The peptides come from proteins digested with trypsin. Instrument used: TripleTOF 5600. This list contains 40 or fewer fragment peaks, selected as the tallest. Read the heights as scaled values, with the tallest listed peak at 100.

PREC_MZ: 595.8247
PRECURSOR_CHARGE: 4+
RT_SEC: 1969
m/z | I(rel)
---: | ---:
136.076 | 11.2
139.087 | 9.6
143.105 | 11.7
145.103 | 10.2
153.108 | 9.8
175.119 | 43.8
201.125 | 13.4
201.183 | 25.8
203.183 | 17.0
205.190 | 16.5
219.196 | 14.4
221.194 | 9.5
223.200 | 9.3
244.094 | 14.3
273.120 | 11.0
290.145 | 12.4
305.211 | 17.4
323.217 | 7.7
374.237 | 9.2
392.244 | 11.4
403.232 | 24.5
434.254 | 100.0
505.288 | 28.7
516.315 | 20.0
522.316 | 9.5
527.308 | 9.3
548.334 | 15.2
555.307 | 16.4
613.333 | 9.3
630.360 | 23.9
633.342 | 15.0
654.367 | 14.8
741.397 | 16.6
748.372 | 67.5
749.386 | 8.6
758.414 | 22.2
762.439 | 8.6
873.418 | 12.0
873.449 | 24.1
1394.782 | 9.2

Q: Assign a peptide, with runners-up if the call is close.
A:
1. [iTRAQ8plex]-EAQDVK[iTRAQ8plex]DIDQNLIDR	99%

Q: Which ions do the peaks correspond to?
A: 434.25 -> b1+; 748.37 -> b4+; 175.12 -> y1+; 505.29 -> b2+; 403.23 -> y3+; 873.45 -> y7+; 630.36 -> y5+; 758.41 -> y6+; 516.32 -> y4+; 305.21 -> cleaved tag; 741.40 -> y6-NH3+; 548.33 -> int K[iTRAQ8plex]D; 633.34 -> b3+; 244.09 -> int QD; 290.15 -> y2+; 273.12 -> y2-NH3+; 613.33 -> y5-NH3+; 1394.78 -> b7+